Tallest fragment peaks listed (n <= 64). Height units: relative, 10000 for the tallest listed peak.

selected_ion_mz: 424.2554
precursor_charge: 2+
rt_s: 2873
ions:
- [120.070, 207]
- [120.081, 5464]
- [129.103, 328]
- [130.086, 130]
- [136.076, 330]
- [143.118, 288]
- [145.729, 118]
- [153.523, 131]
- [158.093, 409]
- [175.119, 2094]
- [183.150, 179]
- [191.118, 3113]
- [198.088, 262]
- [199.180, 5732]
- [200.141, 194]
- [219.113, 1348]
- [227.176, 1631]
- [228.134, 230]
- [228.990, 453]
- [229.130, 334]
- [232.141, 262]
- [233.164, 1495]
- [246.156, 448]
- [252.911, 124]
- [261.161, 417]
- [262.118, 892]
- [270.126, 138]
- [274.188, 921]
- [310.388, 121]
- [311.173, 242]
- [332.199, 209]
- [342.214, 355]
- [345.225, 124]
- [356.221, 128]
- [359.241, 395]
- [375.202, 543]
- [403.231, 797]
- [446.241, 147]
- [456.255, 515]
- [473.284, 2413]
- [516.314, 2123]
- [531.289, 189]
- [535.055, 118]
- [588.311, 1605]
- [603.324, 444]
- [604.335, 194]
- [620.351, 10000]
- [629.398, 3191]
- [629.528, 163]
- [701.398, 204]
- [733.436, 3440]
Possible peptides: unassigned
Observed mass: 846.496 Da

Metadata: Sample conditions: organism: Metallosphaera javensis; material: whole cells; treatment: none (host monoculture). The proteins were cleaved with trypsin. The instrument was Orbitrap Exploris 480, and the fragmentation method was HCD.